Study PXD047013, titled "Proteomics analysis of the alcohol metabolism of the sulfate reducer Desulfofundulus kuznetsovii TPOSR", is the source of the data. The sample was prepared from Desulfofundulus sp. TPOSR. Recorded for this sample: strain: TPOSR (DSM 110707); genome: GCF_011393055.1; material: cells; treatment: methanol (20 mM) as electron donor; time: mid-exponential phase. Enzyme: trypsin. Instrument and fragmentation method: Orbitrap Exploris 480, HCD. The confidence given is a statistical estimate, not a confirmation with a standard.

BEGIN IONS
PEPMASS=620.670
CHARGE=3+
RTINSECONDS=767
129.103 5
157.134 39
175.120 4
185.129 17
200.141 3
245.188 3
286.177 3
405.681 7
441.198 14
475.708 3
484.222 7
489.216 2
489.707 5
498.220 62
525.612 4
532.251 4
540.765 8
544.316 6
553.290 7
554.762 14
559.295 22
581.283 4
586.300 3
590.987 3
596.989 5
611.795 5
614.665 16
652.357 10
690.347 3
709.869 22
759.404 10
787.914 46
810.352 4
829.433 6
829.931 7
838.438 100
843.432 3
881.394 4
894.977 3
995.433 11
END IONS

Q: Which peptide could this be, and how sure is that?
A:
* ALTGVDTDRLKEEKER (confidence 0.99)

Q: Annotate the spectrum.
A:
- 157.134: a2
- 175.120: y1
- 185.129: b2
- 286.177: b3
- 525.612: y13 3+
- 544.316: y8 2+
- 559.295: y14 3+
- 596.989: y15 3+
- 614.665: prec-H2O 3+
- 652.357: y10 2+
- 690.347: y5
- 709.869: y11 2+
- 759.404: y12 2+
- 787.914: y13 2+
- 829.433: y14-H2O 2+
- 829.931: y14-NH3 2+
- 838.438: y14 2+
- 894.977: y15 2+